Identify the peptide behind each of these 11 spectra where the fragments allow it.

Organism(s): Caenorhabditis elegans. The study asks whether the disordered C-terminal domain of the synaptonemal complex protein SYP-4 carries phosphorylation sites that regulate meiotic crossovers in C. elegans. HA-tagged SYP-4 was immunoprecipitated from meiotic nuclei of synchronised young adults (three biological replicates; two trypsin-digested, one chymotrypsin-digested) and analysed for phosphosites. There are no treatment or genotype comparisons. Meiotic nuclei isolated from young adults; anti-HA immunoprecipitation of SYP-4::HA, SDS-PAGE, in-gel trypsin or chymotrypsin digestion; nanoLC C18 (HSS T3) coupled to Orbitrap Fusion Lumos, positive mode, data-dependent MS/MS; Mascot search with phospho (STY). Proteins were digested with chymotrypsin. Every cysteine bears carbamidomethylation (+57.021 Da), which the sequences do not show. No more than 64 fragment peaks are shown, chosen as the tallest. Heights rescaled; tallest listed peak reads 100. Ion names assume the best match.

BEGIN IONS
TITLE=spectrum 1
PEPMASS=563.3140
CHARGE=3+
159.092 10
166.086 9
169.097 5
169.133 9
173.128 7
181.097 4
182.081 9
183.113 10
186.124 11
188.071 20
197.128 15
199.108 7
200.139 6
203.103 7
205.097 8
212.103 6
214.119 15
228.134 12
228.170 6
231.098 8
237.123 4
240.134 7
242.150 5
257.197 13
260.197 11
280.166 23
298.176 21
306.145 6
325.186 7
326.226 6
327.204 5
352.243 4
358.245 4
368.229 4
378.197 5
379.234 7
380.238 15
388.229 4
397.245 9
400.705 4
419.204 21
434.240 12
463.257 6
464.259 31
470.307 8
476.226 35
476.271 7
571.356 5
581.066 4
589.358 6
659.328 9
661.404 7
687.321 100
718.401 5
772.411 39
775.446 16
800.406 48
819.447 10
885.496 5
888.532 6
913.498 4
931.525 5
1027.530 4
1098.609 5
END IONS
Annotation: 159.092 [immonium W], 205.097 [y1], 306.145 [y2], 325.186 [int PNI], 327.204 [int INV], 358.245 [int KKT], 388.229 [y6++], 400.705 [b7++], 419.204 [b3], 434.240 [y3], 470.307 [int NVKK], 476.226 [b4], 659.328 [a6], 661.404 [y5], 687.321 [b6], 772.411 [a7], 775.446 [y6], 800.406 [b7], 885.496 [a8], 888.532 [y7], 913.498 [b8], 1027.530 [b9]
Sequences that fit:
#1 RFDGPNIINVKKTW [0.99]
Modifications: none; Formula: C78H122N22O20; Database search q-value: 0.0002; Neutral mass: 1686.920 Da; Residues whose order the peaks leave open: R1-D3, P5-N6, V10-K11

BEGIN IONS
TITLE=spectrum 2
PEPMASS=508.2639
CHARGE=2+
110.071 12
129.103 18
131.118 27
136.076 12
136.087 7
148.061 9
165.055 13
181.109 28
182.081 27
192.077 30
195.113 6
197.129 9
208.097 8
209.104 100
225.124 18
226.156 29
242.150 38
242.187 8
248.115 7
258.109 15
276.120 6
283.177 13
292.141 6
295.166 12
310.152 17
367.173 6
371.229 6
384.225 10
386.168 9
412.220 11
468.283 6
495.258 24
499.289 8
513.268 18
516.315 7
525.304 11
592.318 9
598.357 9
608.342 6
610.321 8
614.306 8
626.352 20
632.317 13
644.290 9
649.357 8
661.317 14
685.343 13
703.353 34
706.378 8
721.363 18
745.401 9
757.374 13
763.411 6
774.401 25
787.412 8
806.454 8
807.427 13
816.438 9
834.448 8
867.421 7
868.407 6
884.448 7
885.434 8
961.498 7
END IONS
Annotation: 110.071 [immonium H], 136.076 [immonium Y], 181.109 [a2], 182.081 [y1], 209.104 [b2], 283.177 [int GPK], 292.141 [b3-H2O], 295.166 [y2], 310.152 [b3], 367.173 [b4], 371.229 [int KEL], 384.225 [int TGPK], 412.220 [int GPKE], 468.283 [int PKEL], 592.318 [b6], 649.357 [y5], 703.353 [b7-H2O], 706.378 [y6], 721.363 [b7], 806.454 [a8], 807.427 [y7], 816.438 [b8-H2O], 834.448 [b8]
Sequences that fit:
#1 AHTGPKELY [0.99]
Modifications: none; Formula: C46H70N12O14; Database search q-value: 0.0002; Neutral mass: 1014.513 Da; Residues whose order the peaks leave open: A1-H2, P5-K6

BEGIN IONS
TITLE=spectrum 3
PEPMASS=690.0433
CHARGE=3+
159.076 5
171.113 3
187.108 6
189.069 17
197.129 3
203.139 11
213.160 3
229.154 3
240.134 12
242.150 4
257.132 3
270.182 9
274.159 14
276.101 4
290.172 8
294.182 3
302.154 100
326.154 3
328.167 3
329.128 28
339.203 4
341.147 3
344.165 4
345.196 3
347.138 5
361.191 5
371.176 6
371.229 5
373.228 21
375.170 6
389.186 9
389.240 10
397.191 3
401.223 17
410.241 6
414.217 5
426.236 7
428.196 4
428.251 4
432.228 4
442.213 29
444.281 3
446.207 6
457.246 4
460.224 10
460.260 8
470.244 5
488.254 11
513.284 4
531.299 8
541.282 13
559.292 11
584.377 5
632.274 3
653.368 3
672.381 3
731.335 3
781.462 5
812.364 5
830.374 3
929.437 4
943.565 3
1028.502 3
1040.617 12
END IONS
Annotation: 242.150 [y2-H2O], 371.229 [y3-NH3], 584.377 [y5], 632.274 [b5], 812.364 [b7-H2O], 830.374 [b7], 929.437 [b8], 943.565 [y8], 1028.502 [b9], 1040.617 [y9]
Sequences that fit:
#1 DKCIDPTVVPPVYPVKQL [0.90]
Modifications: only the fixed ones; Formula: C95H154N22O27S; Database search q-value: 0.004; Neutral mass: 2067.108 Da; Residues whose order the peaks leave open: D1-D5, P6-T7, P11-Y13, P14-L18

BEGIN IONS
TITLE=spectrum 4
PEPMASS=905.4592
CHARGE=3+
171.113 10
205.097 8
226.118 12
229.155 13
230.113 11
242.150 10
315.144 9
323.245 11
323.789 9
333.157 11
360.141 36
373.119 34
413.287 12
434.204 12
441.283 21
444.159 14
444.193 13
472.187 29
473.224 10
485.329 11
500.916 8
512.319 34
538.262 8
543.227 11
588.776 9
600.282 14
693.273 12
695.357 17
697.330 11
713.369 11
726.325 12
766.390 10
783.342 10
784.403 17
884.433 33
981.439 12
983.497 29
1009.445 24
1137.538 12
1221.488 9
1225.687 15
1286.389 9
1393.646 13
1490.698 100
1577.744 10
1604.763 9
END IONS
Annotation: 242.150 [int GAI], 373.119 [int PCD], 413.287 [a5], 434.204 [b9-NH3++], 441.283 [b5], 444.159 [int APCD], 472.187 [int PCDV], 512.319 [b6], 538.262 [int PPQNT], 600.282 [int PCDVK], 697.330 [y13++], 713.369 [int PCDVKL], 884.433 [b9], 983.497 [b10], 1137.538 [y21++], 1393.646 [y13], 1490.698 [y14]
Sequences that fit:
#1 KAGAIAPCDVKLPPQNTGMGPEKTSF [0.60]
Neutral mass: 2713.356 Da

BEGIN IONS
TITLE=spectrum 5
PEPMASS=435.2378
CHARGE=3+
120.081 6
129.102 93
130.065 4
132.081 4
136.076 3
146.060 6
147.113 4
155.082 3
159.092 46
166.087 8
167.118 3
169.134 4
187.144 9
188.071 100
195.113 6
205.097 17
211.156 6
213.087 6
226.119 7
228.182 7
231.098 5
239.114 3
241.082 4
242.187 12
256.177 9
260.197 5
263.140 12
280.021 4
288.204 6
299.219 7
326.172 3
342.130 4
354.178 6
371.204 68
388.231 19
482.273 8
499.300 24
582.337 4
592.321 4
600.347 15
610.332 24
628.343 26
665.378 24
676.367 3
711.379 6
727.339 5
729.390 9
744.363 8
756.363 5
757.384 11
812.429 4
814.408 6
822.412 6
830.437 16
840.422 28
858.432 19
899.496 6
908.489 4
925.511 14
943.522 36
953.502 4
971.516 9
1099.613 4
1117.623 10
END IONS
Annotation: 120.081 [b2-NH3++], 159.092 [immonium W], 205.097 [y1], 228.182 [a2], 256.177 [b2], 354.178 [b3-NH3], 371.204 [b3], 482.273 [b4-NH3], 499.300 [b4], 600.347 [a5], 610.332 [b5-H2O], 628.343 [b5], 676.367 [y5], 729.390 [a6], 757.384 [b6], 830.437 [a7], 840.422 [b7-H2O], 858.432 [b7], 943.522 [a8], 953.502 [b8-H2O], 971.516 [b8], 1099.613 [b9]
Sequences that fit:
#1 RVDKEETIKW [0.99]
Modifications: none; Formula: C58H94N16O18; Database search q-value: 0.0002; Neutral mass: 1302.692 Da; Residues whose order the peaks leave open: R1-V2

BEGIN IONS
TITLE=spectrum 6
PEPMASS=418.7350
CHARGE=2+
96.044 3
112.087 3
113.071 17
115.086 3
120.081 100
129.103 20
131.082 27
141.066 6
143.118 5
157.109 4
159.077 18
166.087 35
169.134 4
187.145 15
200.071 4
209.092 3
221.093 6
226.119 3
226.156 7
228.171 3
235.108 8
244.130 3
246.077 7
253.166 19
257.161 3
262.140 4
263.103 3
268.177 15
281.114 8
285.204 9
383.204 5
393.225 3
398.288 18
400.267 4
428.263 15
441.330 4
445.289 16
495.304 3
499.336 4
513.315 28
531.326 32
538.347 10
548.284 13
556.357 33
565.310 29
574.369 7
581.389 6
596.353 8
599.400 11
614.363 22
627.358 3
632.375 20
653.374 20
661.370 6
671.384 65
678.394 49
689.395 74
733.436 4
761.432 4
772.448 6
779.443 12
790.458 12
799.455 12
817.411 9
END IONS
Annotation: 112.087 [immonium R-NH3], 120.081 [immonium F], 131.082 [a2], 141.066 [b2-H2O], 159.077 [b2], 166.087 [y1], 244.130 [int KD], 263.103 [y2-H2O], 281.114 [y2], 285.204 [int RK], 398.288 [int IRK], 400.267 [a4], 428.263 [b4], 499.336 [int TIRK], 513.315 [int IRKD], 538.347 [b5-H2O], 548.284 [y4-NH3], 556.357 [b5], 565.310 [y4], 653.374 [b6-H2O], 661.370 [y5-NH3], 671.384 [b6], 678.394 [y5], 761.432 [y6-H2O], 779.443 [y6]
Sequences that fit:
#1 GTIRKDF [0.99]
Modifications: none; Formula: C37H61N11O11; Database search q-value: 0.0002; Neutral mass: 835.455 Da; Residues whose order the peaks leave open: none

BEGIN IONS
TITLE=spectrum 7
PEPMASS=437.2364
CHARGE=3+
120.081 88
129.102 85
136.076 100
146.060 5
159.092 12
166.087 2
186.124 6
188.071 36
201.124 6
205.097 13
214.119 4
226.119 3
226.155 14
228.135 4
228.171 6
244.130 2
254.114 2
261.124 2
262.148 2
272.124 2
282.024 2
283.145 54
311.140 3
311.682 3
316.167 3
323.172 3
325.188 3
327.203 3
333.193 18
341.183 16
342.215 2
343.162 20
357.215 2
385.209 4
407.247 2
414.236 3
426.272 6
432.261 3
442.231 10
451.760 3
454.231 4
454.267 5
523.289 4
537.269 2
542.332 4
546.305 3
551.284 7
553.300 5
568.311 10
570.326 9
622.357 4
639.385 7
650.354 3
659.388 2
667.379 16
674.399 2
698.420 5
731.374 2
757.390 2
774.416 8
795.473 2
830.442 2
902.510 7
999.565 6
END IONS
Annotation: 120.081 [immonium F], 136.076 [immonium Y], 159.092 [immonium W], 186.124 [int NV-CO], 205.097 [y1], 214.119 [int NV], 226.155 [int PK], 228.135 [int IN], 228.171 [int VK], 244.130 [int KD], 261.124 [int YP], 283.145 [a2], 311.140 [b2], 316.167 [y2-NH3], 327.203 [int INV], 333.193 [y2], 341.183 [int PKD], 342.215 [int NVK], 343.162 [int DIN], 357.215 [int KDI], 432.261 [y3], 442.231 [int DINV], 451.760 [y7++], 454.267 [int PKDI], 546.305 [y4], 568.311 [int PKDIN], 659.388 [y5], 667.379 [int PKDINV], 757.390 [y6-NH3], 774.416 [y6], 902.510 [y7], 999.565 [y8]
Sequences that fit:
#1 FYPKDINVKW [0.99]
Modifications: none; Formula: C65H92N14O15; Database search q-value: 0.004; Neutral mass: 1308.687 Da; Residues whose order the peaks leave open: F1-Y2

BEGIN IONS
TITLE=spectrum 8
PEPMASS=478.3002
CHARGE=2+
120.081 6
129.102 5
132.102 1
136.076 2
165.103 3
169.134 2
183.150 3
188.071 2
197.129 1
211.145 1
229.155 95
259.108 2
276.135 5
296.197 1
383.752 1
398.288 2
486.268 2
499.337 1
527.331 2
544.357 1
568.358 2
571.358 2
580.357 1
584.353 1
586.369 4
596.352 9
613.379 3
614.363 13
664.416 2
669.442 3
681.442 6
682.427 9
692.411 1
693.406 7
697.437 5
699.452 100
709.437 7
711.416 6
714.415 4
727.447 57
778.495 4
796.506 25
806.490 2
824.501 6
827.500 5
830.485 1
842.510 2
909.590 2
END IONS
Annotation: 132.102 [y1], 211.145 [y2-H2O], 229.155 [y2], 398.288 [b3], 486.268 [int LRES], 499.337 [a4], 527.331 [b4], 586.369 [a5], 596.352 [b5-H2O], 614.363 [b5], 699.452 [a6], 709.437 [b6-H2O], 714.415 [y6], 727.447 [b6], 796.506 [a7], 806.490 [b7-H2O], 824.501 [b7], 827.500 [y7]
Sequences that fit:
#1 KLRESLPL [0.99]
Modifications: none; Formula: C43H78N12O12; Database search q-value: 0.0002; Neutral mass: 954.586 Da; Residues whose order the peaks leave open: none

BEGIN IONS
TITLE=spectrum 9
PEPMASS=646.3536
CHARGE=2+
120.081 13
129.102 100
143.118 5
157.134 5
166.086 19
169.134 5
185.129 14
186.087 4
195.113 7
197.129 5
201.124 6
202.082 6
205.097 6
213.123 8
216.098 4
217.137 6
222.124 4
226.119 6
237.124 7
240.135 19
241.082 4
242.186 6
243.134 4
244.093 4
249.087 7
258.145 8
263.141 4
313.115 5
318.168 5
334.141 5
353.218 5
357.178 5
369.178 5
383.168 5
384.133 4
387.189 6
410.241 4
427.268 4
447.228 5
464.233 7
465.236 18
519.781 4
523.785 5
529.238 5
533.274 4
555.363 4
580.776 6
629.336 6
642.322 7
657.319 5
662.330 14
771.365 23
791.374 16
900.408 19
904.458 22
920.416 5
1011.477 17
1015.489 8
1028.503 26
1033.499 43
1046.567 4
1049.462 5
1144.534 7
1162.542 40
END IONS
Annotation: 120.081 [immonium F], 166.086 [y1], 237.124 [y2], 334.141 [y3-NH3], 410.241 [b4-NH3], 427.268 [b4], 519.781 [b10-NH3++], 555.363 [b5]
Sequences that fit:
#1 KALNKGLESNAF [0.90]
Modifications: none; Formula: C57H94N16O18; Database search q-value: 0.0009; Neutral mass: 1290.693 Da; Residues whose order the peaks leave open: K1-N4, G6-N10

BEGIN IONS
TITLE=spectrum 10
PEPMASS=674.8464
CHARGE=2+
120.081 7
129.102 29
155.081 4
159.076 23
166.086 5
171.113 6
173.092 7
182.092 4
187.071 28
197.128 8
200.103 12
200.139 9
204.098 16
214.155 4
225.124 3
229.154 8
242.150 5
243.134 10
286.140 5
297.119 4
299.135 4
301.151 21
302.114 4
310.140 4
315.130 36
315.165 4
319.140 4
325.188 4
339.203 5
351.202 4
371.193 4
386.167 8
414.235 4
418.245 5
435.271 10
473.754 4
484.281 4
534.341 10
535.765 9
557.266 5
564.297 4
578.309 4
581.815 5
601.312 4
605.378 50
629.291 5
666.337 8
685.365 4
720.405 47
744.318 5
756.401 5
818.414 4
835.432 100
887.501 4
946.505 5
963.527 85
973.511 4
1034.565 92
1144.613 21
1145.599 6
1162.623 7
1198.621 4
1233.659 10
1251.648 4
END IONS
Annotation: 120.081 [immonium F], 159.076 [a2], 166.086 [y1], 171.113 [int AV], 187.071 [b2], 200.103 [int AQ], 200.139 [int AK], 286.140 [int DAV], 297.119 [b3-H2O], 315.130 [b3], 315.165 [int AKD], 386.167 [b4], 418.245 [y3-NH3], 435.271 [y3], 473.754 [y8-NH3++], 534.341 [y4], 535.765 [b10++], 581.815 [y10++], 605.378 [y5], 629.291 [b6], 666.337 [p-NH3++], 720.405 [y6], 744.318 [b7], 835.432 [y7], 946.505 [y8-NH3], 963.527 [y8], 1034.565 [y9], 1144.613 [y10-H2O], 1145.599 [y10-NH3], 1162.623 [y10], 1233.659 [y11]
Sequences that fit:
#1 DAQAKDDAVRLF [0.99]
Modifications: none; Formula: C58H93N17O20; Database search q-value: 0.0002; Neutral mass: 1347.678 Da; Residues whose order the peaks leave open: none

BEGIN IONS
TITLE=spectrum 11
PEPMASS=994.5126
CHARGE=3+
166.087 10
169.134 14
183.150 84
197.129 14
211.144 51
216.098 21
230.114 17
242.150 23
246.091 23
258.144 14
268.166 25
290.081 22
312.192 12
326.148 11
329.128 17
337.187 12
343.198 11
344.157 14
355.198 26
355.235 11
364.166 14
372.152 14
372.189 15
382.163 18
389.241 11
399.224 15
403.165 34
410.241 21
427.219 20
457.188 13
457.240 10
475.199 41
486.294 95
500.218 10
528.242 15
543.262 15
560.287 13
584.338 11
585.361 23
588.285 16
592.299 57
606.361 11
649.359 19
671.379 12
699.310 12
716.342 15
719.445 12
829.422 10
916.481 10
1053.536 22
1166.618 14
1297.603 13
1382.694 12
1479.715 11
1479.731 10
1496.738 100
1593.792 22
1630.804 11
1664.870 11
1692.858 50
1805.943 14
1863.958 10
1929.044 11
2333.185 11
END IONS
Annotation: 258.144 [y3-H2O], 268.166 [int PIG], 355.198 [int PIGS], 372.152 [int EGNA], 372.189 [b4], 389.241 [y4], 399.224 [int IGVE], 486.294 [y5], 584.338 [b6], 649.359 [y6], 671.379 [b7], 916.481 [b10], 1053.536 [b11], 1166.618 [b12], 1382.694 [b14], 1479.715 [b15-NH3], 1496.738 [b15], 1593.792 [b16], 1664.870 [a17], 1692.858 [b17], 1805.943 [b18], 2333.185 [b24]
Sequences that fit:
#1 KAGDVISTSGHLSENPVIGVEGNAYPIGSL [0.90]
Modifications: none; Formula: C130H209N35O45; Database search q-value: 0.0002; Neutral mass: 2980.516 Da; Residues whose order the peaks leave open: K1-D4, V5-I6, T8-G10, S13-E14, G19-A24, I27-L30